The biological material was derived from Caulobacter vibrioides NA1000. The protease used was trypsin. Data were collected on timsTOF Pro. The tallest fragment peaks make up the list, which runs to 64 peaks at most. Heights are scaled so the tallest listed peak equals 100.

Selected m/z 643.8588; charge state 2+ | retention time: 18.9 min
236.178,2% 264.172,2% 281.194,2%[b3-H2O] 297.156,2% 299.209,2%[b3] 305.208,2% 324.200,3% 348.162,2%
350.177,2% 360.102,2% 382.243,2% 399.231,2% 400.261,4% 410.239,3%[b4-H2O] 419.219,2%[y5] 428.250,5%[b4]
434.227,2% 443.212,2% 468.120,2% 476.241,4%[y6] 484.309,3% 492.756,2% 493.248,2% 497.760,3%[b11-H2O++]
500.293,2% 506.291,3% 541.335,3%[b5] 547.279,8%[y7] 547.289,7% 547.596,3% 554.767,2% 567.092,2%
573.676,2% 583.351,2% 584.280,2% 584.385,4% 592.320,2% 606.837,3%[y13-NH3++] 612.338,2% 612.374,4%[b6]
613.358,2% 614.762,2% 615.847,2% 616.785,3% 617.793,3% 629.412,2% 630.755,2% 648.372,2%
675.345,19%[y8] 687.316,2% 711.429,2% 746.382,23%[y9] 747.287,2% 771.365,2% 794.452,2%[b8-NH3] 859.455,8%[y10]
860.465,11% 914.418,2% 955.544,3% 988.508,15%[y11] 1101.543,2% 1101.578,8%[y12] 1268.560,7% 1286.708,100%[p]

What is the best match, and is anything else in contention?
GKLEIAQAGSGGAK
Chance of being right: 0.99
Alternatives: none in contention

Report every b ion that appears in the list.
b3, b4, b5 and b6.

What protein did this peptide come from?
Putative auto-transporter adhesin head GIN domain-containing protein (CCNA_01303, A0A0H3C707), residues 149 to 162.

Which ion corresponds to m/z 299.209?
The peak at m/z 299.209 is assigned to b3, which represents the first 3 residues (GKL), charge 1+.